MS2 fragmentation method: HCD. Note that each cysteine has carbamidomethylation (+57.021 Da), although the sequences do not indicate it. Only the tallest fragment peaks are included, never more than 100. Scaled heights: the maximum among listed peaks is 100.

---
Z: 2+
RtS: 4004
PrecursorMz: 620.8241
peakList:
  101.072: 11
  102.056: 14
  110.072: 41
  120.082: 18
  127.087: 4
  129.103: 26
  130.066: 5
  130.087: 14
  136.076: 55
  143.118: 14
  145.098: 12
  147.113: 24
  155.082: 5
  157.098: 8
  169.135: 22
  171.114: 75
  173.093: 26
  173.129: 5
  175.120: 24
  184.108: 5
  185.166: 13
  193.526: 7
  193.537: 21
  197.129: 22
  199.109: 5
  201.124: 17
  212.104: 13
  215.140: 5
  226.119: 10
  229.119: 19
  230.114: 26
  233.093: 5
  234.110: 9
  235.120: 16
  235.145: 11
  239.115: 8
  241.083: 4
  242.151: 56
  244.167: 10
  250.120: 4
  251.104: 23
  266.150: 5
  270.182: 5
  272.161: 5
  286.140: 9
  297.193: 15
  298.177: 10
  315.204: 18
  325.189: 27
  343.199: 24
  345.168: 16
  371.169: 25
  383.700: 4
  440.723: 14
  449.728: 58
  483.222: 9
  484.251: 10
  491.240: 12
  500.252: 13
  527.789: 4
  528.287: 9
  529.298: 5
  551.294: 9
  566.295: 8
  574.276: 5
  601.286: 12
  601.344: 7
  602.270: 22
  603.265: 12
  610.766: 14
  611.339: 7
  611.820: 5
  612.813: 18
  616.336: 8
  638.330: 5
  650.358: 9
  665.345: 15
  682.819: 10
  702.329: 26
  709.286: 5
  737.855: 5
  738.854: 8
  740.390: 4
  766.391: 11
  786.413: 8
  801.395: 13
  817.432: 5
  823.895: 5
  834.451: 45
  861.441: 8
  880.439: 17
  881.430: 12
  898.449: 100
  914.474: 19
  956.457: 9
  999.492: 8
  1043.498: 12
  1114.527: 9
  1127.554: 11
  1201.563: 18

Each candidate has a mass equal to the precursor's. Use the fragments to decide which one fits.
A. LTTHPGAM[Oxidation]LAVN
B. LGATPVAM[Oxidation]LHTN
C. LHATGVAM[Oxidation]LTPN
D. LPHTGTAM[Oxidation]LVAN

Answer: B
The b and y ions that match come to 2 for A, 13 for B, 3 for C and 1 for D.

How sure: confident, 99%
Matched peaks: {"y8": 898.449, "b2": 171.114, "y8++": 449.728, "b3": 242.151, "y8-CH4SO": 834.451, "Imm-H": 110.072, "b4-H2O": 325.189, "y6": 702.329, "internal GAT": 230.114, "y3": 371.169, "b4": 343.199, "a4": 315.204, "y8-H2O": 880.439, "internal PVAM[Oxidation]LH": 665.345, "y8-H2O++": 440.723, "a2": 143.118, "internal GAT-H2O": 212.104, "y7": 801.395, "y9++": 500.252, "y8-NH3": 881.430, "y11": 1127.554, "internal TPV": 298.177, "y4": 484.251, "internal PVAM[Oxidation]L": 528.287, "y2": 234.110, "y9": 999.492, "y6-CH4SO": 638.330, "parent-H2O++": 611.820}